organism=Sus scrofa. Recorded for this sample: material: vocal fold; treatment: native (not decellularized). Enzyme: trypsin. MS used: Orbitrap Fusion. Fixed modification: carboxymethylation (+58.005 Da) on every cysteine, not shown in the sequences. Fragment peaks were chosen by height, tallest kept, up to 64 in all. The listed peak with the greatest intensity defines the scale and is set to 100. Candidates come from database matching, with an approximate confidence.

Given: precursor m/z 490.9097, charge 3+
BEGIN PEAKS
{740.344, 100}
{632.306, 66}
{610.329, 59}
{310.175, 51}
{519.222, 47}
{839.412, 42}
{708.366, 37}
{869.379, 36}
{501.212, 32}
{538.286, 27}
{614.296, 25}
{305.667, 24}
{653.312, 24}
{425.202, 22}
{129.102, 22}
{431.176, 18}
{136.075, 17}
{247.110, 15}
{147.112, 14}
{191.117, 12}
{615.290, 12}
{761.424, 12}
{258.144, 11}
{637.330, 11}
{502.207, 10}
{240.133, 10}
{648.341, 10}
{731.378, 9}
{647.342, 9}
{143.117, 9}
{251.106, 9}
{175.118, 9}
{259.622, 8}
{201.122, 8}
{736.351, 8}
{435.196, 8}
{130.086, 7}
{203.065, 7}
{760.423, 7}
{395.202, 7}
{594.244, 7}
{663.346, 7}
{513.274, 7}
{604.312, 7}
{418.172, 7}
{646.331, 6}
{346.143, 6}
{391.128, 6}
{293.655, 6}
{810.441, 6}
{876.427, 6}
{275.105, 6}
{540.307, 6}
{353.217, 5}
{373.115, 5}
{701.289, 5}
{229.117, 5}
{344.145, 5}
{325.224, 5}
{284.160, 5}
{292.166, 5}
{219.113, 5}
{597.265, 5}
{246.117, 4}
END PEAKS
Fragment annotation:
147.112: y1
310.175: y2
425.202: y3
538.286: y4
653.312: y5
740.344: y6
839.412: y7
418.172: b3
519.222: b4
632.306: b5
731.378: b6
129.102: y1-H2O
130.086: y1-NH3
292.166: y2-H2O
501.212: b4-H2O
251.106: b4-H2O 2+
614.296: b5-H2O
604.312: a5
201.122: int(DI-CO)
203.065: int(SD)
229.117: int(DI)
344.145: int(DID)
373.115: int(CQT-H2O)
391.128: int(CQT)
431.176: int(SDID)
136.075: Y immonium
Best candidate: KCQTLVSDIDYK, 0.99
Chemical formula: C63H103N15O23S
Calculated monoisotopic mass: 1469.7072 Da
Error: +0.1 ppm
Bonds covered: 9 of 11
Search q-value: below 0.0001
Order taken from the database: K1-Q3